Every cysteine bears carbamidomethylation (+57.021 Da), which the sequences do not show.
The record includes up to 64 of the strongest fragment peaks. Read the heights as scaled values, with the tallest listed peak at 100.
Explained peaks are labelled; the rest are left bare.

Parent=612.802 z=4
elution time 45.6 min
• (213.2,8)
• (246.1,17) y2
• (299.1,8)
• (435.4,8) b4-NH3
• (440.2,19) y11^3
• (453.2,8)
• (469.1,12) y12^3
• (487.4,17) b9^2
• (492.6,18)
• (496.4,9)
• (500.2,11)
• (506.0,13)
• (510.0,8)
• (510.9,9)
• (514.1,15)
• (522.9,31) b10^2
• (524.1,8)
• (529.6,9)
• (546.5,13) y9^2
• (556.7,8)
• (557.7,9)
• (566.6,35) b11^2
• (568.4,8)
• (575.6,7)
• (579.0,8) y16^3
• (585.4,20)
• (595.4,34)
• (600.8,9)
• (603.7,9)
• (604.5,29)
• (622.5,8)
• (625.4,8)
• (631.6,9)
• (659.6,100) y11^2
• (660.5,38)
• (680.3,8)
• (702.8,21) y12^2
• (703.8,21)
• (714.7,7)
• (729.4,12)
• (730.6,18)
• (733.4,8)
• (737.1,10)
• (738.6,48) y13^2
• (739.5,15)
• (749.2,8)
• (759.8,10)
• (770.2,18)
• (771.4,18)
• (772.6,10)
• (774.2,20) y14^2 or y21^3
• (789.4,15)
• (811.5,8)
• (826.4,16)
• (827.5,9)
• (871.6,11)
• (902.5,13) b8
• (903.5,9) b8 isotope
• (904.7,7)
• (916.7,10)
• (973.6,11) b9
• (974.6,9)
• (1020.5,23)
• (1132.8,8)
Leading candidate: KLPIFDGMAASPEPMHDIHDAR
Certainty: good
Formula: C107H166N30O32S2; Matched intensity: 39%; Cleavages seen: 7 of 21; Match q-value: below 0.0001; Protein's organism: Cutibacterium granulosum; Stretches of unproven order: K1-D6, G7-M8, P12-E13, P14-D20, A21-R22

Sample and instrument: In terms of species, the sample is from Cutibacterium granulosum DSM 20700. Enzyme: trypsin. Fragment spectra were generated by CID and measured on Orbitrap Fusion Lumos. MS2 resolution: low (0.5 m/z tolerance).